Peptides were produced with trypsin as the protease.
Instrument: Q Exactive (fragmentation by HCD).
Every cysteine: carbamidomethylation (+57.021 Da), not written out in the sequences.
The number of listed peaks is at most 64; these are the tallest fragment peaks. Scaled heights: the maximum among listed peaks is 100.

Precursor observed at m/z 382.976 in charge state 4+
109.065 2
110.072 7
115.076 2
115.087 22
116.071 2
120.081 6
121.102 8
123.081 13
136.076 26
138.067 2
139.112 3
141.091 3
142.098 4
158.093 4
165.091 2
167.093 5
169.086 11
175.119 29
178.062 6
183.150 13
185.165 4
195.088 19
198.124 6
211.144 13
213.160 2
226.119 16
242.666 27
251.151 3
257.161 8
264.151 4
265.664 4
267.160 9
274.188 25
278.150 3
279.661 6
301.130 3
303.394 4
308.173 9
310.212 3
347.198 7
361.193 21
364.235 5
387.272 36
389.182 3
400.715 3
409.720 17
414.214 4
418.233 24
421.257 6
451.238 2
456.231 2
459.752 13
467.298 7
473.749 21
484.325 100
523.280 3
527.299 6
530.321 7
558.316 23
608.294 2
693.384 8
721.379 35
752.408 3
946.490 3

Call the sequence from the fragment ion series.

Since the precursor at m/z 382.976 has charge 4+, its neutral mass is 1527.875 Da.

y fragments, read from the C-terminus, starting with one water and one proton (19.018):
y1 175.119: +156.101 = R
y2 274.188: +99.069 = V
y3 387.272: +113.084 = L/I
y4 484.325: +97.053 = P
Last y -> MH+ (whole peptide): 1044.56 = an unresolved gap

b ladder, starting at 1.007 for a proton, read from the N-terminus:
b2 195.088: +194.081 = a gap consistent with G + H
b3 308.173: +113.085 = L/I
b4 421.257: +113.084 = L/I
b5 558.316: +137.059 = H
b6 721.379: +163.063 = Y
b8 946.490: +225.111 = a gap consistent with P + Q

b 946.490 plus y 484.325 differs from the neutral mass plus two protons by 99.07 = V

Result: <gap 194.081>LLHY<gap 225.111>VPLVR, incomplete where a mass is shown. Leu and Ile weigh the same, so both are written L.

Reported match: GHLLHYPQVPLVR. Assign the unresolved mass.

Gap 194.081 -> GH (194.080)
Gap 225.111 -> PQ (225.111)
The peptide's calculated mass is 1527.867 Da.

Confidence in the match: 99%
Fragment assignments: {"484.325": "y4", "387.272": "y3", "721.379": "b6", "175.119": "y1", "242.666": "y4 2+", "136.076": "immonium Y", "274.188": "y2", "558.316": "b5", "473.749": "b8 2+", "361.193": "b6 2+", "195.088": "b2", "409.720": "b7 2+", "226.119": "PQ internal", "211.144": "PL internal", "183.150": "PL-CO internal", "308.173": "b3", "693.384": "a6", "257.161": "y2-NH3", "110.072": "immonium H", "467.298": "y4-NH3", "530.321": "a5", "198.124": "PQ-CO internal", "279.661": "b5 2+", "421.257": "b4", "527.299": "LLHY internal", "167.093": "a2", "364.235": "HLL internal", "185.165": "LV-CO internal", "158.093": "y1-NH3", "414.214": "LHY internal", "251.151": "HL internal", "946.490": "b8", "523.280": "b9 2+", "389.182": "YPQ internal", "310.212": "VPL internal", "301.130": "HY internal", "400.715": "b7-H2O 2+", "213.160": "LV internal"}